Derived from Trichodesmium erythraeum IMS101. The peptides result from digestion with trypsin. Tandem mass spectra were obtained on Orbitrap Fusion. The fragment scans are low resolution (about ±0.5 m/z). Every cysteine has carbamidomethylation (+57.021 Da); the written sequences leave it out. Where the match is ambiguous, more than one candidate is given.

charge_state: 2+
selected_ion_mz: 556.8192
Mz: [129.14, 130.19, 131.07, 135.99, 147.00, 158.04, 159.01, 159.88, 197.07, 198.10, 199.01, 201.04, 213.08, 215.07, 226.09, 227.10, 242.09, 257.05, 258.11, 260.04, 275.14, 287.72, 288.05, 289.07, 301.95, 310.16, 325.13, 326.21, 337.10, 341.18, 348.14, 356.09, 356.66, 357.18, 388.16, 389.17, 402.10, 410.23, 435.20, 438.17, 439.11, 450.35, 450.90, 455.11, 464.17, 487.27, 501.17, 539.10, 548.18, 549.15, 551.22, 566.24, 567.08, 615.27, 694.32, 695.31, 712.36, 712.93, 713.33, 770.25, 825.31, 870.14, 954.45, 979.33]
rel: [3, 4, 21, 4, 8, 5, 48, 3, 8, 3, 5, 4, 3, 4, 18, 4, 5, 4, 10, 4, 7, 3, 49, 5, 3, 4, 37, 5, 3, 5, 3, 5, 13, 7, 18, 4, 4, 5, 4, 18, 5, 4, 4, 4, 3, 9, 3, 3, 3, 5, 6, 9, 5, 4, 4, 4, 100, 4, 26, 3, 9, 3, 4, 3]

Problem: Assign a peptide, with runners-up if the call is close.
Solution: SAEIPQVIQK, probability 0.99

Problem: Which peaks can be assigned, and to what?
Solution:
147.00	y1
275.14	y2
388.16	y3
487.27	y4
615.27	y5
712.36	y6
356.66	y6²⁺
825.31	y7
954.45	y8
159.01	b2
288.05	b3
257.05	y2-H2O
258.11	y2-NH3
694.32	y6-H2O
131.07	a2
260.04	a3
389.17	y3 M+1